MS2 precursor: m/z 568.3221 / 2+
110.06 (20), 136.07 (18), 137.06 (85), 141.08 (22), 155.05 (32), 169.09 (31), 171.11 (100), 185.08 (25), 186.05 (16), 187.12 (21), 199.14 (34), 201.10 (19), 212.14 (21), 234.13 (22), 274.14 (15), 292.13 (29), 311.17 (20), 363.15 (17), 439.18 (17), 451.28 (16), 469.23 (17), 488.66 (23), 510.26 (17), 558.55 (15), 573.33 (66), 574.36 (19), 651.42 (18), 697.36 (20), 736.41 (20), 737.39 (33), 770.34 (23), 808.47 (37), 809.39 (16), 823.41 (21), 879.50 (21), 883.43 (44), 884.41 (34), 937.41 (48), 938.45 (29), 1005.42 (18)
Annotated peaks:
155.05 y1
292.13 y2
363.15 y3
573.33 y5
736.41 y6
823.41 y7
937.41 y8
469.23 y8++
199.14 b2
137.06 y1-H2O
274.14 y2-H2O
171.11 a2
110.06 immonium H
136.07 immonium Y
574.36 y5 iso1
938.45 y8 iso1
Ranking:
#1 VVNSYPLAHK(+8)	0.99
Chemical formula: C46[13C]6H82N12[15N]2O14
Monoisotopic mass: 1134.6277 Da
Precursor mass error: +1.7 ppm
Intensity explained: 51%
Protein's organism: Homo sapiens

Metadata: The sample under study is from Homo sapiens. Tandem mass spectra were obtained on Orbitrap Fusion. The fragment scans are low resolution (about ±0.5 m/z).